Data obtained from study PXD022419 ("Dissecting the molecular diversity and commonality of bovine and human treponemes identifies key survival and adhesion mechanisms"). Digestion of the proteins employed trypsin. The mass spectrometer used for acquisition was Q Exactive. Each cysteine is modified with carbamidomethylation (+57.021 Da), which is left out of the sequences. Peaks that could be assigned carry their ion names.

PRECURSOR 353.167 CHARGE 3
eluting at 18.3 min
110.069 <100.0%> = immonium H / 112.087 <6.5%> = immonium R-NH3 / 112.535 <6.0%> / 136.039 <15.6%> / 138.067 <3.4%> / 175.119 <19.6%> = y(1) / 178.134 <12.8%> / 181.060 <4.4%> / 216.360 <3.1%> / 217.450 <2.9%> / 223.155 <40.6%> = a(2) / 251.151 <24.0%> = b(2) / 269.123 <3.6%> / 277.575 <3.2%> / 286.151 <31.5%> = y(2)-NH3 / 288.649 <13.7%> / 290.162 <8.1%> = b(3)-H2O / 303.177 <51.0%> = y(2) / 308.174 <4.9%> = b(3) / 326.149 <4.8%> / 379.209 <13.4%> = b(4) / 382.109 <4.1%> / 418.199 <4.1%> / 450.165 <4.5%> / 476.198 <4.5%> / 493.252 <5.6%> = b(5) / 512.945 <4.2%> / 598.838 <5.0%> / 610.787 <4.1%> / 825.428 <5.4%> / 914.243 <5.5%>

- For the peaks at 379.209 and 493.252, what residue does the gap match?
  gap=114.043; residue=asparagine (N); residue mass=114.043

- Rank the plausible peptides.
  HIGANM(+15.99)DQR
Probability correct: 99%
Competing matches: none in contention

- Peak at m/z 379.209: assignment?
  m/z 379.209 is b(4): the first 4 residues (HIGA), charge 1+.

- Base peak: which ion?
  m/z 110.069 = immonium H; the immonium ion of histidine.